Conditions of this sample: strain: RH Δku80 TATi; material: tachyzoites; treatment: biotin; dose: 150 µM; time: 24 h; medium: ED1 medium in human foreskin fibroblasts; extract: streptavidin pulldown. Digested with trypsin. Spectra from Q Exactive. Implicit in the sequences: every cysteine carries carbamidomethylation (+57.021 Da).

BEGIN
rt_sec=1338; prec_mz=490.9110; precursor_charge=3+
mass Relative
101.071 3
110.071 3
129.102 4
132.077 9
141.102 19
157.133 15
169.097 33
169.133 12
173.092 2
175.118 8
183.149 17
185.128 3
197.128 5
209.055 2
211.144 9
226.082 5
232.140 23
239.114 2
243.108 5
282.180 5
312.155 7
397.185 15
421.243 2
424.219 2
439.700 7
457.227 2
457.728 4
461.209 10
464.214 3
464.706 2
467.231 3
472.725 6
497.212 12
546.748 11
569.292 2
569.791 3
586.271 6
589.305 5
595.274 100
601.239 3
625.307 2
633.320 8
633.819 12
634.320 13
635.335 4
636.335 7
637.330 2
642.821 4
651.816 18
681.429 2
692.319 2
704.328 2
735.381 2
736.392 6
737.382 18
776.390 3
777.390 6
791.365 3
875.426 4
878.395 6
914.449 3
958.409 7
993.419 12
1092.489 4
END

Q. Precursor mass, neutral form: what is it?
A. 1469.711 Da, calculated as (m/z − 1.00728) × 3.

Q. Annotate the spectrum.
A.
141.102	a2
169.097	b2
169.133	internal PV-CO
175.118	y1
183.149	internal PL-CO
197.128	internal PV
211.144	internal PL
232.140	y2
282.180	b3
312.155	internal PVD
397.185	y12 3+
439.700	y9 2+
461.209	y5
467.231	y14 3+
497.212	y10 2+
546.748	y11 2+
586.271	y12-H2O 2+
589.305	y6
595.274	y12 2+
651.816	y13 2+
704.328	y7
791.365	y8
878.395	y9
993.419	y10
1092.489	y11

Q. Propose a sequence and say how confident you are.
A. APLPVDSSDKGGDGR
Posterior probability: 0.99
Could also be: -